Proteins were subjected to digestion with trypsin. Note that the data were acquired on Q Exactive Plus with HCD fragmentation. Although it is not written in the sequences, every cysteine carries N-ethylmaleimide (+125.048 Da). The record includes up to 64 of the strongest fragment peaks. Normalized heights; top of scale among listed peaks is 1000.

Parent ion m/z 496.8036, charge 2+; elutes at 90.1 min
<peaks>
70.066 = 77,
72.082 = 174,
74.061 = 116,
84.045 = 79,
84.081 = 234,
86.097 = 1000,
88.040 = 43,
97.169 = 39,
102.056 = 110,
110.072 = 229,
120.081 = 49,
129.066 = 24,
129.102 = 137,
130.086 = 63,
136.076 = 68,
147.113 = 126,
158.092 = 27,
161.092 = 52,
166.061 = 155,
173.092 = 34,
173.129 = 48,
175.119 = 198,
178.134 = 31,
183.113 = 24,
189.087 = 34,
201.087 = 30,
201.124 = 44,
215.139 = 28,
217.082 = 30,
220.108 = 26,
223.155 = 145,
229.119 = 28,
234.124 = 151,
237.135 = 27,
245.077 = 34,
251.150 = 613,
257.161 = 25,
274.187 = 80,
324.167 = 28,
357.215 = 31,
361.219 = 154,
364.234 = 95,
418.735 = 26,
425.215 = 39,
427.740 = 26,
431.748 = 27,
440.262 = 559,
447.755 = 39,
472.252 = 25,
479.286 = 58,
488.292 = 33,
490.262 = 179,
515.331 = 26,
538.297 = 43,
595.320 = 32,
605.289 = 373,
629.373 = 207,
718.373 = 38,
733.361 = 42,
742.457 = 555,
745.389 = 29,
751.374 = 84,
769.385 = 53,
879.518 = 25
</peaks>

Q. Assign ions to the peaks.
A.
175.119: y(1) +R
274.187: y(2) +V
515.331: y(4) +QL
629.373: y(5) +N
742.457: y(6) +L
879.518: y(7) +H
440.262: y(7)++
251.150: b(2) +LH
364.234: b(3) +L
158.092: y(1)-NH3
257.161: y(2)-NH3
431.748: y(7)-NH3++
223.155: a(2)
488.292: parent-NH3++
72.082: Imm-V
84.045: Imm-Q-NH3
86.097: Imm-L/I
110.072: Imm-H

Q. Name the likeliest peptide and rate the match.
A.
- LHLNQLVR (prob. 0.99)
Likely interfering peptide: TSVHLGSSLDESVR, charge 3, m/z 496.25; its peaks: b(2) 189.087, y(3) 361.219, b(4) 425.215, y(4) 490.262, b(5) 538.297, b(6) 595.320, y(5) 605.289, y(6) 718.373, b(8) 769.385